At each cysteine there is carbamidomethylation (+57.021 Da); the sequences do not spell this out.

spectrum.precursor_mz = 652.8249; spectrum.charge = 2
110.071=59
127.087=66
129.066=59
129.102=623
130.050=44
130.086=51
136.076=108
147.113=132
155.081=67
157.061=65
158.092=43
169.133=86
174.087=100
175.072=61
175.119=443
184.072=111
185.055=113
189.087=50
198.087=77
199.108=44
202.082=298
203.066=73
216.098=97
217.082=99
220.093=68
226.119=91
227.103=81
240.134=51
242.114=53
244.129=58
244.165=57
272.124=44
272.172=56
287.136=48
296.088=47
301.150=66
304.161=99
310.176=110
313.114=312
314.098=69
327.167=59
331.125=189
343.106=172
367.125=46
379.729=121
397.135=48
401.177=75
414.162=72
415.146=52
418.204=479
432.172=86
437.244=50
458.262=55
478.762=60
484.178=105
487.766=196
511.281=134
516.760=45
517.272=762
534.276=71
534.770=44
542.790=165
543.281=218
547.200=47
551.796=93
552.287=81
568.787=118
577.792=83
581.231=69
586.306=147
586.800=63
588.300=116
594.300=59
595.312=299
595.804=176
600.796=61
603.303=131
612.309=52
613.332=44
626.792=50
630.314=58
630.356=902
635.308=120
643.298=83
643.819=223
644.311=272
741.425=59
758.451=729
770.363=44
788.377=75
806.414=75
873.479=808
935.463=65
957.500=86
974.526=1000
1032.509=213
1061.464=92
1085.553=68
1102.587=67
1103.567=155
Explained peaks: y8 = 974.526; y5 = 630.356; y7 = 873.479; y4 = 517.272; y6 = 758.451; y3 = 418.204; y1 = 175.119; b3-H2O = 313.114; b2 = 202.082; precursor-NH3(2+) = 644.311; precursor-H2O(2+) = 643.819; y9-H2O(2+) = 543.281; y8(2+) = 487.766; b3 = 331.125; y10(2+) = 595.804; y9 = 1103.567; y6(2+) = 379.729; b2-NH3 = 185.055; b2-H2O = 184.072; a2 = 174.087; int. SQ[+0.9840] = 217.082; y2 = 304.161; y8-NH3 = 957.500; b4 = 432.172; y9(2+) = 552.287; b7 = 788.377; y3-NH3 = 401.177; b4-H2O = 414.162; b3-NH3 = 314.098; y9-H2O = 1085.553; y10-H2O(2+) = 586.800; y8-H2O(2+) = 478.762; y6-NH3 = 741.425; int. DK = 244.129; int. TDKL = 458.262; b4-NH3 = 415.146; y7(2+) = 437.244; int. SQ[+0.9840]-CO = 189.087; y2-NH3 = 287.136; b5 = 547.200; y5-NH3 = 613.332; b7-H2O = 770.363; y1-NH3 = 158.092
Call: NSQ[+0.9840]TDKLVNER
Match confidence: probable
Competing matches: N[+0.9840]SQTDKLVNER, outside chance
The doubt is over which residue is modified.
PTMs: deamidation on Q3
Precursor error: -1.2 ppm
Explained intensity: 63%
Backbone bonds with an ion: 10 of 10
Source protein: Sodium/potassium-transporting ATPase subunit alpha-2 (ATP1A2, P50993)
Protein positions: 835-845
Protein's organism: Homo sapiens
Neutral mass: 1303.635 Da
Order not shown by the fragments: none

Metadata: The sample was prepared from Homo sapiens. The sample: clinical group: histologically normal; time: adult; material: frontal cortex; extract: basic reversed-phase peptide fractionation; method: basic reversed-phase fractionation, LTQ Orbitrap Elite; fraction: 04. The peptides come from proteins digested with trypsin. Peptide fragmentation: HCD.